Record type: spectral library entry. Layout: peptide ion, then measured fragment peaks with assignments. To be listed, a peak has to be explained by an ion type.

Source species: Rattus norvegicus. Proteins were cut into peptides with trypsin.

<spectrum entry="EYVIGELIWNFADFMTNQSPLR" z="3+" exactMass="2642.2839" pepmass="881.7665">
<MZ>1540.714 1426.675 1279.605 1208.573 1191.550 1093.544 946.477 815.437 804.413 714.390 691.329 673.320 600.347 472.288 455.260 448.197 413.238 392.181 385.257 374.171 368.231 334.140 301.130 300.171 300.155 293.113 275.102 265.118 263.103 262.119 243.134 235.107 234.124 219.113 187.072 175.119 171.112 159.092 136.076 120.081 104.053 102.055</MZ>
<int>5 5 13 19 4 20 22 38 6 24 8 6 13 22 5 6 14 16 19 13 13 8 15 6 29 46 12 50 3 5 7 7 8 3 11 26 4 37 22 100 8 4</int>
<assignment>"y13" "y12" "y11" "y10" "y10-NH3" "y9" "y8" "y7" "b7" "y6" "b6" "b6-H2O" "y5" "y4" "y4-NH3" "internal-WNF" "internal-IGEL" "b3" "y3" "b3-H2O" "y3-NH3" "internal-FAD" "internal-WN" "internal-IW" "internal-IGE" "b2" "b2-H2O" "a2" "internal-DF" "internal-NF" "internal-EL" "internal-DF-CO" "internal-NF-CO" "internal-FA" "internal-GE" "y1" "internal-IG" "immonium W" "immonium Y" "immonium F" "immonium M" "a1"</assignment>
</spectrum>
Confidence: 0.99

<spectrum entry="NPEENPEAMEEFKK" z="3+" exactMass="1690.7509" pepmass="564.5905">
<MZ>882.437 680.361 584.232 551.318 470.189 453.163 298.139 275.208 212.103 195.076 147.113 130.086 129.102 120.081 104.053 102.055</MZ>
<int>18 18 30 17 36 10 18 16 17 14 22 20 100 19 20 36</int>
<assignment>"y7" "y5" "b5" "y4" "b4" "b4-NH3" "internal-PEA" "y2" "b2" "b2-NH3" "y1" "y1-NH3" "y1-H2O" "immonium F" "immonium M" "immonium E"</assignment>
</spectrum>
Confidence: 0.99